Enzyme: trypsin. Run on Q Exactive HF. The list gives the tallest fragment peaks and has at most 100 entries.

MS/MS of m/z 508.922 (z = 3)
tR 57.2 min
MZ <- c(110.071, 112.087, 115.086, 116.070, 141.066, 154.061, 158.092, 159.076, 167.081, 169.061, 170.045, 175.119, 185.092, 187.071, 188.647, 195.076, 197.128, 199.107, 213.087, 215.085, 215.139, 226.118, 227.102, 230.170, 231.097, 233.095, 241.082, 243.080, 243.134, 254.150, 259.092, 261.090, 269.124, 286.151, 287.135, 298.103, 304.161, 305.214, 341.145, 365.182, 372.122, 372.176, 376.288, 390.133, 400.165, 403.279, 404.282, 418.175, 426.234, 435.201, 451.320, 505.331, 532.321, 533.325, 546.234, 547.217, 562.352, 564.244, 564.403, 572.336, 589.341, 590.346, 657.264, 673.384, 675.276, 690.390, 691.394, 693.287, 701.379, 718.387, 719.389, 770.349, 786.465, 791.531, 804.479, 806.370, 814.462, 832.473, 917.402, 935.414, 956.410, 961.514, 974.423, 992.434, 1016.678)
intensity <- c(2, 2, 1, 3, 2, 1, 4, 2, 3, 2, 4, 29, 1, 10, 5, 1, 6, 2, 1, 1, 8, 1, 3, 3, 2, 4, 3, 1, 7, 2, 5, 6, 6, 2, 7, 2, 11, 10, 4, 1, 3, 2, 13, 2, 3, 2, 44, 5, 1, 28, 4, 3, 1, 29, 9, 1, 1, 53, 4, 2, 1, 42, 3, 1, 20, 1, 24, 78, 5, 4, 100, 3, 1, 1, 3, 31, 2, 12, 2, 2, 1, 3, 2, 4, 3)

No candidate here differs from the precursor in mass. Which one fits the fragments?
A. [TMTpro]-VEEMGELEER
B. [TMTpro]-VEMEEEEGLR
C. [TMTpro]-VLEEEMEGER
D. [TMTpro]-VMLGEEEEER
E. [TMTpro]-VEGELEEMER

[TMTpro]-VEGELEEMER, labeled E. Matched b and y fragment ions: 5 for A, 4 for B, 3 for C, 3 for D and 14 for E.

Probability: 99%
Fragment matches: imm R-17 112.087, y1-17 158.092, internal EG-28 159.076, internal EG-18 169.061, y1 175.119, internal EG 187.071, internal EL-28 215.139, internal EE-28 231.097, internal EM-28 233.095, internal EE-18 241.082, internal EM-18 243.080, internal EL 243.134, internal EE 259.092, internal EM 261.090, y2-18 286.151, y2-17 287.135, y2 304.161, intact tag 305.214, internal EEM-18 372.122, internal ELE 372.176, a1 376.288, internal EEM 390.133, b1 404.282, y3-17 418.175, y3 435.201, a2 505.331, b2 533.325, y4-18 546.234, y4-17 547.217, a3 562.352, y4 564.244, b3-18 572.336, b3 590.346, y5-18 675.276, a4 691.394, y5 693.287, b4-18 701.379, b4 719.389, a5 804.479, y6 806.370, b5-18 814.462, b5 832.473, y7-18 917.402, y7 935.414, b6 961.514, y8-18 974.423, y8 992.434